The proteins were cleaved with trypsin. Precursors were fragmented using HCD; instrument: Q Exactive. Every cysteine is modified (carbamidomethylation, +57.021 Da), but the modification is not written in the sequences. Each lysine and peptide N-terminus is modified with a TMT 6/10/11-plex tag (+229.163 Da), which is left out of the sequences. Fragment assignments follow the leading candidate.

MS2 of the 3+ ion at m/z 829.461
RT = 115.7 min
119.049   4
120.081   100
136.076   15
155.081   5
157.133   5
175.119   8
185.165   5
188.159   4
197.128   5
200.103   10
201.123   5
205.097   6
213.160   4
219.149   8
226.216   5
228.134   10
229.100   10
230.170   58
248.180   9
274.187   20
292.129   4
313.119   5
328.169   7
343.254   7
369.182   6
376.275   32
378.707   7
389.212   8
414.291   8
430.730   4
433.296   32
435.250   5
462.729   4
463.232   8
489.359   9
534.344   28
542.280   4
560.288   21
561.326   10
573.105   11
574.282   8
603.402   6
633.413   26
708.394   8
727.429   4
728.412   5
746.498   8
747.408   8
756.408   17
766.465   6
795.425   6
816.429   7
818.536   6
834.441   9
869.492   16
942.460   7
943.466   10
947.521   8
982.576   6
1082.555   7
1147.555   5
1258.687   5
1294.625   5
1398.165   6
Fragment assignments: y1 at 175.119, y2 at 274.187, y3 at 389.212, b5 at 747.408, b6 at 834.441, b7 at 947.521, b6-H2O at 816.429, cleaved tag at 230.170
Interpretation: STLTDSLVAAAGIIAQEVAGDVR
Estimated confidence: 90%
Bond coverage: 6 of 22 | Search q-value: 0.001